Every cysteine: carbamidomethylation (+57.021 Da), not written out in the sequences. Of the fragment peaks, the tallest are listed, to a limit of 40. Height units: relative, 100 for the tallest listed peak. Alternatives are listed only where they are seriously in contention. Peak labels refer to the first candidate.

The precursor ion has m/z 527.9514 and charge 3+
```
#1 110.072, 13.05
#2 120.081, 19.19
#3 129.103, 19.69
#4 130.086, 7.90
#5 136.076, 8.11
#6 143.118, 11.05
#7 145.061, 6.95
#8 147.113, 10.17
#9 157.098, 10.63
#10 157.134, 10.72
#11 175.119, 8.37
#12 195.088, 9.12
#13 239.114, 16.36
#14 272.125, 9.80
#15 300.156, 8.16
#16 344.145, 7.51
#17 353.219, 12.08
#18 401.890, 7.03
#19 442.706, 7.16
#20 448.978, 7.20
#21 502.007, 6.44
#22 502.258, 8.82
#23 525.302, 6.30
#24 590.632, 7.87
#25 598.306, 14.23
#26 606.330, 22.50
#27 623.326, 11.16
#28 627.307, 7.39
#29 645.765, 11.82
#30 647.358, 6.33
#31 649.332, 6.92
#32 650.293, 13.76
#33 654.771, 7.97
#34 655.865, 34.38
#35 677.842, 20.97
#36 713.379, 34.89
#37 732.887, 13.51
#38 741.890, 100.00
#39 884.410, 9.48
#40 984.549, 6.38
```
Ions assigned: a2 129.103, y1-NH3 130.086, imm. Y 136.076, y1 147.113, b2 157.098, b3 272.125, y9++ 606.330, y10-NH3++ 647.358, y10++ 655.865, y11++ 713.379, y12-H2O++ 732.887, y12++ 741.890
Top candidate: VGDVYIPRDRYTK [90%]
Modifications: none | Calculated monoisotopic mass: 1580.8311 Da | Mass error: +0.8 ppm | Intensity explained: 50% | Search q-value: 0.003 | Protein: Serine/arginine-rich splicing factor 2 (Srsf2, Q62093) | Residues: 40-52 | Order not shown by the fragments: Y5-T12

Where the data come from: In terms of species, the sample is from Mus musculus. Proteins extracted in 4% SDS, acetone precipitated, reduced/alkylated, LysC/trypsin digested, SDB-RPS StageTip desalted; Easy nLC 1000 with 50 cm C18 column, 240 min gradient, Q Exactive Plus DDA top10 HCD; MaxQuant LFQ. Conditions of this sample: material: primary hepatocytes; genotype: liver-specific Cluh knockout. The protein sample was treated with trypsin for digestion. The spectra were recorded with HCD fragmentation.